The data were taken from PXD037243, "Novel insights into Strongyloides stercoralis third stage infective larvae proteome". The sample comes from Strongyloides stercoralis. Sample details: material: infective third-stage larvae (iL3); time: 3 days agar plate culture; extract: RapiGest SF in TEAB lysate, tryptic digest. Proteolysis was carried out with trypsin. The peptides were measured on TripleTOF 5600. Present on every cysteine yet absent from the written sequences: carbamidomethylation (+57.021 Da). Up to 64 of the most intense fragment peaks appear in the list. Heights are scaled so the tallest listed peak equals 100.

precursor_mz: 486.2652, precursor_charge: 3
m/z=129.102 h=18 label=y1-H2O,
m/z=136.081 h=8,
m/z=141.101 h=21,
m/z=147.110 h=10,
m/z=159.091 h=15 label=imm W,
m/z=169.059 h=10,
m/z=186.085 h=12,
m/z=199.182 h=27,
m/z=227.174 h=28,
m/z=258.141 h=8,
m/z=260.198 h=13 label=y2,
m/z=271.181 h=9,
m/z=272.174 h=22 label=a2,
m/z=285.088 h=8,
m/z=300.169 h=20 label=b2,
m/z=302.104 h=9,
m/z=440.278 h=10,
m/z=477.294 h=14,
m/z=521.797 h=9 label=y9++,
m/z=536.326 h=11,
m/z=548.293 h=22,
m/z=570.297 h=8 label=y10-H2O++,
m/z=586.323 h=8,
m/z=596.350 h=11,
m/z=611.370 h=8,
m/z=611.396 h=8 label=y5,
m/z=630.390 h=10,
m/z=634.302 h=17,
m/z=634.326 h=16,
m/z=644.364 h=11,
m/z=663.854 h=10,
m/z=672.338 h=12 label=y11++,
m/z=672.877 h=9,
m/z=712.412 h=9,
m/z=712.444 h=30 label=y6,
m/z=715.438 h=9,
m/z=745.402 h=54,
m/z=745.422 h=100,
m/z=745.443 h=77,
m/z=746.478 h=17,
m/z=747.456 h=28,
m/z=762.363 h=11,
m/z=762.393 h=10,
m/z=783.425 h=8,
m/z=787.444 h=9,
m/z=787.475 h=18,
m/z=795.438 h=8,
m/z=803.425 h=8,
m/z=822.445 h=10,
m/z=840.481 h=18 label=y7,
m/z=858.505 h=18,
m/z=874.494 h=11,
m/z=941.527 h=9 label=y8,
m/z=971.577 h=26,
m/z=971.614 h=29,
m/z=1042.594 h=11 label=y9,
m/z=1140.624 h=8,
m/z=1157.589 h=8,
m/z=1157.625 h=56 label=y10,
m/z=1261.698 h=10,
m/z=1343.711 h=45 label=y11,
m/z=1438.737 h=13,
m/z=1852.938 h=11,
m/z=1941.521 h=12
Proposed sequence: IWDTTQTTHILK
Conf.: 99%
Alternative assignments: none found
Formula: C66H105N17O20
Theoretical neutral mass: 1455.7722 Da
Precursor error: +1.1 ppm
Bond coverage: 8 of 11
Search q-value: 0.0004
Organism: Strongyloides stercoralis
Precursor neutral mass: 1455.774 Da